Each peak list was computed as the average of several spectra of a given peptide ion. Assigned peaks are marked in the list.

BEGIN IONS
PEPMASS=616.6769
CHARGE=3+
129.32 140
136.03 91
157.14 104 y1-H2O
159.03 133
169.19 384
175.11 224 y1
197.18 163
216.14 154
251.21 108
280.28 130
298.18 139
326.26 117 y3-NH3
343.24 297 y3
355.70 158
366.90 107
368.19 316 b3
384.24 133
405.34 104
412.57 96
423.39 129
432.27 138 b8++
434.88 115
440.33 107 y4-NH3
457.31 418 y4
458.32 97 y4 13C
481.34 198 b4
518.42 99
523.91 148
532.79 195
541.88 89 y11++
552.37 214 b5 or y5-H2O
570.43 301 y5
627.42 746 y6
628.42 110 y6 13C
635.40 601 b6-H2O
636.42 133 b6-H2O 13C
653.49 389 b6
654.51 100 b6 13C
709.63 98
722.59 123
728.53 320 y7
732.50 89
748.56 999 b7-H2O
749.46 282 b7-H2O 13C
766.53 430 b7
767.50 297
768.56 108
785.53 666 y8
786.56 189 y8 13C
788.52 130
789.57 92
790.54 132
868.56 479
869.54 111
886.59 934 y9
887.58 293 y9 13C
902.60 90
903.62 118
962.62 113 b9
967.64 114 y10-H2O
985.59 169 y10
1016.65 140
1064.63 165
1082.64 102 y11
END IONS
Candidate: MVHLATIPVTGTGINPAR
Conf.: confident, 99%
Alternatives: -
Mods: none | Calculated mass: 1847.0087 Da | Intensity explained: 66% | Backbone bonds with an ion: 13 of 17 | Order taken from the database: M1-H3, A5-T6, P16-A17

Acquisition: Species sampled: Zea mays. Frag. method: HCD. MS2 resolution: low (0.5 m/z tolerance).